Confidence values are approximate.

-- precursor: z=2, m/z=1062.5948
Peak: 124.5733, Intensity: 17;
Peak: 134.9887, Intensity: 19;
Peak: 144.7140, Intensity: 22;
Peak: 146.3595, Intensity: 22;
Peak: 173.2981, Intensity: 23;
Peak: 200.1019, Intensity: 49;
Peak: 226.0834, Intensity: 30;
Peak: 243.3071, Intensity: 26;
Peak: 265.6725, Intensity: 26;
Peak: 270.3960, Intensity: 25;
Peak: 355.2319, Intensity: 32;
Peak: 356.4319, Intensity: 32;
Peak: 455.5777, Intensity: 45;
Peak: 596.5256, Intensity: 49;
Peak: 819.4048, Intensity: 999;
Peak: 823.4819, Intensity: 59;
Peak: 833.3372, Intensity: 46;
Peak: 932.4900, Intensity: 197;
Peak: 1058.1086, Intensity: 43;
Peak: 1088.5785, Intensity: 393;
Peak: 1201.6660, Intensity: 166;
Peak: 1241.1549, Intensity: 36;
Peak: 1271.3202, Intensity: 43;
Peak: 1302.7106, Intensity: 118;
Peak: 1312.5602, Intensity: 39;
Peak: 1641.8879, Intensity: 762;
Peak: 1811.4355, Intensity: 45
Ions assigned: b2 200.10, y8 819.40, y9 932.49, y11 1088.58, y12 1201.67, y13 1302.71, y16 1641.89
Peptide call: AQLGLPELTLGVIPGFGGTQR (0.90)
Modifications: none | Formula: C96H158N26O28 | Precursor error: +0.5 ppm | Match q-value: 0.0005 | Observed mass: 2123.175 Da

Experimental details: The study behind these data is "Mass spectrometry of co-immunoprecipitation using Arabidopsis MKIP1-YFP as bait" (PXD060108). Material from Arabidopsis thaliana was analysed. Soluble leaf proteins immunoprecipitated with anti-YFP µMACS beads; TCA precipitation, microwave trypsin digestion, optional Phoenix cleanup; nanoAcquity C18 90-min gradient, Q Exactive DDA top12 HCD; MaxQuant. The sample: strain: Col-0; extract: anti-YFP co-immunoprecipitate. Digestion of the proteins employed trypsin. Spectrometer: Q Exactive. Multiply charged fragments may be listed at their singly charged m/z, since the data were charge-deconvoluted.